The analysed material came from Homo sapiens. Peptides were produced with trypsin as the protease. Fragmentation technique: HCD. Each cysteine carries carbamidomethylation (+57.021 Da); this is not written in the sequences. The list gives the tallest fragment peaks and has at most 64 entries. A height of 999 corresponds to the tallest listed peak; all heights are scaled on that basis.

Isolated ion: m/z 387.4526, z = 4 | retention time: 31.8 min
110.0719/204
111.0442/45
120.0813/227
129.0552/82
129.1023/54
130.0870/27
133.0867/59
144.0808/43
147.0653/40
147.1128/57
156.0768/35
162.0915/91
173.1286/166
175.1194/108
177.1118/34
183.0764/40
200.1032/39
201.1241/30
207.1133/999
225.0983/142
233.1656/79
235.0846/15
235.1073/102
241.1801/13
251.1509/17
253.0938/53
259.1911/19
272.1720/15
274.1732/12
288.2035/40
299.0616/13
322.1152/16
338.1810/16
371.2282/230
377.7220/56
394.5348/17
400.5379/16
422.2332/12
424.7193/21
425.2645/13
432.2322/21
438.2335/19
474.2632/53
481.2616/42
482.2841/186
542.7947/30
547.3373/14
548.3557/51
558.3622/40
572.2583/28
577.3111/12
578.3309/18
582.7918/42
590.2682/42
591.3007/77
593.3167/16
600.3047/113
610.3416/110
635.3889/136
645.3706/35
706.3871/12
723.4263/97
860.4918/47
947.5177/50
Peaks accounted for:
- 175.1194: y1+ +R
- 288.2035: y2+ +L
- 425.2645: y3+ +H
- 482.2841: y4+ +G
- 610.3416: y5+ +Q
- 723.4263: y6+ +L
- 860.4918: y7+ +H
- 947.5177: y8+ +S
- 474.2632: y8++
- 542.7947: y9++ +H
- 600.3047: y10++ +N(deam)
- 400.5379: y10+++
- 438.2335: y11+++ +I
- 235.1073: b2+ +SF
- 593.3167: y5-NH3+
- 422.2332: y7-NH3++
- 591.3007: y10-H2O++
- 207.1133: a2+
- 225.0983: HS internal
- 251.1509: HL internal
- 253.0938: N(deam)H internal
- 338.1810: SHL internal
- 110.0719: imm(H)
- 120.0813: imm(F)
Proposed sequence: SFIN(deam)HSHLQGHLR (prob. 99%)
Modified residues: deamidation on N4
Formula: C68H103N23O19
Precursor error: +0.8 ppm